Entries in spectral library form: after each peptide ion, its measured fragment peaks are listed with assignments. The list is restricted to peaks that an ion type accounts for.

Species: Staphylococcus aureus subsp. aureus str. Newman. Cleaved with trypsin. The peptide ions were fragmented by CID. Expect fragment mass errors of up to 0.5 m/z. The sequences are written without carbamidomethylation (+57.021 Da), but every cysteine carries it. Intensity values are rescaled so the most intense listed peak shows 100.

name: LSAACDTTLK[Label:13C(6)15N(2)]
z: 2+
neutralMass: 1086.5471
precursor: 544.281
mass_to_charge: [173.1, 183.1, 201.1, 254.1, 343.2, 369.3, 408.8, 444.2, 470.3, 487.7, 503.3, 535.2, 585.4, 618.3, 745.5, 816.5, 887.5, 915.5, 933.5, 956.6, 974.6]
y: [7, 6, 11, 17, 7, 4, 4, 41, 8, 16, 5, 84, 14, 10, 65, 63, 100, 4, 6, 4, 26]
label: ["a2", "b2-H2O", "b2", "b3-H2O", "b4", "y3", "y7++", "y8++", "y4", "y9++", "b5", "precursor-H2O++", "y5", "b6", "y6", "y7", "y8", "b9-H2O", "b9", "y9-H2O", "y9"]
P(correct): 0.99